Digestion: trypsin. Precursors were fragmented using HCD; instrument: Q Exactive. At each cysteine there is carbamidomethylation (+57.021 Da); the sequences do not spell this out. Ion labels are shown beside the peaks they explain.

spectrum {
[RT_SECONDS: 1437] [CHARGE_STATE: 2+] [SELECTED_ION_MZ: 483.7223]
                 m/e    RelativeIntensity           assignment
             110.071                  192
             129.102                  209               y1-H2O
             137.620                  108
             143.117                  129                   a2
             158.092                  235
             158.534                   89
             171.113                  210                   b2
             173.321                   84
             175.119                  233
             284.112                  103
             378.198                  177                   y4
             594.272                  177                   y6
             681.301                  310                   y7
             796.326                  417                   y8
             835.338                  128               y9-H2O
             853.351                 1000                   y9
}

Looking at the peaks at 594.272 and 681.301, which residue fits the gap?
Peak-to-peak difference 87.029; matches serine (S), residue mass 87.032.

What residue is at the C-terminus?
Lysine [K].

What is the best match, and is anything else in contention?
1. LGDSSEGSSK (99%)

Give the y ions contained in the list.
y4, y6, y7, y8 and y9.

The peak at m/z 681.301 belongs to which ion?
The ion y7 gives the peak at m/z 681.301; it corresponds to the last 7 residues (SSEGSSK), charge 1+.

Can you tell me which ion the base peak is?
For m/z 853.351, the assignment is y9: the last 9 residues (GDSSEGSSK), charge 1+.

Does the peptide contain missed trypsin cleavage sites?
No missed sites.